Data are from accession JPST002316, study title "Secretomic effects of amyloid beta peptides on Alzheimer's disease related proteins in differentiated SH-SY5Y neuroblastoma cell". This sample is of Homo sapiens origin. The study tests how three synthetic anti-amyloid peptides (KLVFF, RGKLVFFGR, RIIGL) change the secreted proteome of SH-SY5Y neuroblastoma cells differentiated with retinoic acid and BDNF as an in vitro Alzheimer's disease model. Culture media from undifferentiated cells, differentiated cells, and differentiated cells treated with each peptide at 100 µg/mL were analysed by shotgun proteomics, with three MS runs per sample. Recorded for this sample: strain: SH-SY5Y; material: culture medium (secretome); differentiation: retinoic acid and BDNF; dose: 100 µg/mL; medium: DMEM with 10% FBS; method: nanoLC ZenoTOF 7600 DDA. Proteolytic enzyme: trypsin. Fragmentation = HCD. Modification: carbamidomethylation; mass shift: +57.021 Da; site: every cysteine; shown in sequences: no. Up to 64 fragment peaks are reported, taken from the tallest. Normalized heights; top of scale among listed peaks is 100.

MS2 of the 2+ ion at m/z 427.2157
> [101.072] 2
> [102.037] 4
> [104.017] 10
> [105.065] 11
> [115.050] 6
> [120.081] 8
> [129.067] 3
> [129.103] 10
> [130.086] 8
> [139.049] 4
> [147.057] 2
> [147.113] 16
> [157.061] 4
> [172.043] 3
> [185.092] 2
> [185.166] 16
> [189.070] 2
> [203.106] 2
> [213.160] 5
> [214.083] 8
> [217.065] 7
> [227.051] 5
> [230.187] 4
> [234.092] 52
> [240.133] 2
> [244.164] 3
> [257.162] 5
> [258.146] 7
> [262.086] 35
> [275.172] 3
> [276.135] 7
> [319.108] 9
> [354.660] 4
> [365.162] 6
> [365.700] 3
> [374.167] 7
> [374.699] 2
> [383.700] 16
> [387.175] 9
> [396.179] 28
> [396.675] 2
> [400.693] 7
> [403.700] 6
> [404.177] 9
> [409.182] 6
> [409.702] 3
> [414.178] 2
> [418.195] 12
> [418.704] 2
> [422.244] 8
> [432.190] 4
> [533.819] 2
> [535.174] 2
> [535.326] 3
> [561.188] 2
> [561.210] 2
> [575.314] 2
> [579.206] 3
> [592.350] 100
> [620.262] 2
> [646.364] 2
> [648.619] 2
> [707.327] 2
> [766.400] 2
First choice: NM(ox)GLFQK (99%)
Chemical formula: C37H60N10O11S
Theoretical neutral mass: 852.4164 Da
Error: +0.6 ppm
Matched intensity: 54%
From protein: Lysosomal-trafficking regulator (LYST, Q99698)
Residues: 2418-2424
Species: Homo sapiens
Measured neutral mass: 852.417 Da
Residues the ladder does not order: N1-M2
Fragment assignments: 147.113 (y1) | 275.172 (y2) | 422.244 (y3) | 535.326 (y4) | 592.350 (y5) | 262.086 (b2) | 319.108 (b3) | 432.190 (b4) | 707.327 (b6) | 129.103 (y1-H2O) | 130.086 (y1-NH3) | 257.162 (y2-H2O) | 258.146 (y2-NH3) | 575.314 (y5-NH3) | 414.178 (b4-H2O) | 234.092 (a2) | 418.704 (parent-NH3++) | 276.135 (int(FQ)) | 101.072 (immonium Q) | 120.081 (immonium F)